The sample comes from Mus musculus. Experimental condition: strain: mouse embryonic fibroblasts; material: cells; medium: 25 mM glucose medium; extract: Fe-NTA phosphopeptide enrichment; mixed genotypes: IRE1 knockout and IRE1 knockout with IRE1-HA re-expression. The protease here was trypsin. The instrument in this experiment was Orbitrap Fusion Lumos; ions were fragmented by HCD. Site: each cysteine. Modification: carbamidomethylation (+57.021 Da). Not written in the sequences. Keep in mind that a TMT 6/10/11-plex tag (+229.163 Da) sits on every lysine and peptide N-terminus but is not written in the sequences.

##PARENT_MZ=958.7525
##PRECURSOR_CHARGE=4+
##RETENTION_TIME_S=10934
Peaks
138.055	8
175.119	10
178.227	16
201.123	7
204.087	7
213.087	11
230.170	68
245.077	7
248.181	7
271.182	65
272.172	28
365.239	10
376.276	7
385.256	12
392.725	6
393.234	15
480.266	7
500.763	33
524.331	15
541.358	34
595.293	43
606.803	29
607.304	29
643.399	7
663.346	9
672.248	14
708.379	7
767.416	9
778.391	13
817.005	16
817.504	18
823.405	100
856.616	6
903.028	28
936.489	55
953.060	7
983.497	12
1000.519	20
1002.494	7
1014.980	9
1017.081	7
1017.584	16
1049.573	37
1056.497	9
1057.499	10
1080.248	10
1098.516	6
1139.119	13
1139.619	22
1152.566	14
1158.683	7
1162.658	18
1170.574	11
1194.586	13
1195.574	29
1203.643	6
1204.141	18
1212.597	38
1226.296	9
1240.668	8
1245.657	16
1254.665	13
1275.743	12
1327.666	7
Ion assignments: [(175.119, "y1"), (213.087, "PD internal"), (230.170, "tag ion"), (245.077, "ED internal"), (271.182, "y4^2+"), (272.172, "y2"), (365.239, "a1"), (392.725, "y6^2+"), (393.234, "b1"), (480.266, "b2"), (500.763, "y8^2+"), (524.331, "y4-17"), (541.358, "y4"), (595.293, "b3"), (606.803, "y10^2+"), (607.304, "y10^2+ iso1"), (643.399, "LKGD internal"), (663.346, "y11^2+"), (672.248, "PDSEQD internal"), (708.379, "b4"), (767.416, "y6-17"), (778.391, "y13^2+"), (817.005, "b10^2+"), (817.504, "b10^2+ iso1"), (823.405, "b5"), (903.028, "b12^2+"), (936.489, "b6"), (983.497, "y8-17"), (1000.519, "y8"), (1017.081, "b14^2+"), (1017.584, "b14^2+ iso1"), (1049.573, "b7"), (1098.516, "y9-17"), (1139.119, "b16^2+"), (1139.619, "b16^2+ iso1"), (1162.658, "b8"), (1194.586, "y10-18"), (1195.574, "y10-17"), (1203.643, "b17^2+"), (1212.597, "y10"), (1245.657, "b18-17^2+"), (1275.743, "b9")]
Likeliest peptide: YSDIDIILLKGDVEEDETIPDSEQDIRPR [near certain, 99%]
PTMs: only the fixed ones; Elemental formula: C161[13C]8H273N39[15N]2O59; Theoretical neutral mass: 3830.9831 Da; Intensity explained: 82%; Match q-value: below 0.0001; Protein's organism: Mus musculus; Precursor neutral mass: 3830.981 Da